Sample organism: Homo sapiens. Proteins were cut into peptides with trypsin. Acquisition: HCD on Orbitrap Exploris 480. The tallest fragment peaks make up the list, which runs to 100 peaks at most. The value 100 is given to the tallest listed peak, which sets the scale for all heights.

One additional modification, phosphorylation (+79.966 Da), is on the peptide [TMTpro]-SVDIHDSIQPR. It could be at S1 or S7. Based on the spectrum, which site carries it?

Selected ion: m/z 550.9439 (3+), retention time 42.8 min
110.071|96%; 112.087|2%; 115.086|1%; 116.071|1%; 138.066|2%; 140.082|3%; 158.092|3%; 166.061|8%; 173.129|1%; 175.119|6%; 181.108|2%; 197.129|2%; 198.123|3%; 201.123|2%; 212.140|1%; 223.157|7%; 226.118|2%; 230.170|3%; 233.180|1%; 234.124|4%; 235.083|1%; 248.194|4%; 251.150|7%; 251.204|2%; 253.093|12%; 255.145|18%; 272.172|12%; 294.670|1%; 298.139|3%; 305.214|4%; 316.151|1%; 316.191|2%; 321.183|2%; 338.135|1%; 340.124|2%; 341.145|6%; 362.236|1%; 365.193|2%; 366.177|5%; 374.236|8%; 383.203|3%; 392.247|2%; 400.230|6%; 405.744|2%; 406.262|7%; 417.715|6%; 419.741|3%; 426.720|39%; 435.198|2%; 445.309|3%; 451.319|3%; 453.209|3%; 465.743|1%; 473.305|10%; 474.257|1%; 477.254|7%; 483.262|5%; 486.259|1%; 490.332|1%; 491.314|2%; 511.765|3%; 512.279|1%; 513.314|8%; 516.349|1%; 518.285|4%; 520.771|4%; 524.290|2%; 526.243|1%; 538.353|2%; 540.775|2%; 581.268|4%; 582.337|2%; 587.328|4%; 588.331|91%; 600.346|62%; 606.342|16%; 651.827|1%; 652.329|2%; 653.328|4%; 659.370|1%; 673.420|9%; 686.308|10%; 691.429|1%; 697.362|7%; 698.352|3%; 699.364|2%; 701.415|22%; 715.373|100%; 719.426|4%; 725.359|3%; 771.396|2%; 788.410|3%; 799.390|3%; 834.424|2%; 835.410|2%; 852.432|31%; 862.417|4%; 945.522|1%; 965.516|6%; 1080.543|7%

The modified residue is S1: [TMTpro]-S[Phospho]VDIHDSIQPR. Compatible with y7++ at 426.720, y5 at 600.346 and y6 at 715.373: S1. Not compatible: S7.

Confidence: 99%
Peaks accounted for: y6 715.373 | Imm-H 110.071 | b3-H3PO4 588.331 | y5 600.346 | y7++ 426.720 | y7 852.432 | b4-H3PO4 701.415 | y2-NH3 255.145 | int(HD) 253.093 | y2 272.172 | b3 686.308 | b2-H3PO4 473.305 | y4 513.314 | int(IH-CO) 223.157 | int(IH) 251.150 | y6-H2O 697.362 | y9 1080.543 | b6-H3PO4++ 477.254 | y1 175.119 | y3 400.230 | y8 965.516 | y7-H2O++ 417.715 | int(DIH) 366.177 | y8++ 483.262 | b7-H3PO4++ 520.771 | cleaved tag 305.214 | parent-H3PO4+++ 518.285 | y6-NH3 698.352 | b4 799.390 | b5-H3PO4++ 419.741 | int(QP-CO) 198.123 | int(IHDS) 453.209 | int(DSI-H2O) 298.139 | y1-NH3 158.092 | y3-NH3 383.203 | a4 771.396 | Imm-R-NH3 112.087 | int(QP) 226.118 | y7-NH3 835.410 | y5-H2O 582.337 | y7-H2O 834.424 | int(HDS) 340.124 | int(SI) 201.123 | y9++ 540.775 | int(DSI) 316.151 | b6++ 526.243 | int(SI-CO) 173.129 | y8-H2O++ 474.257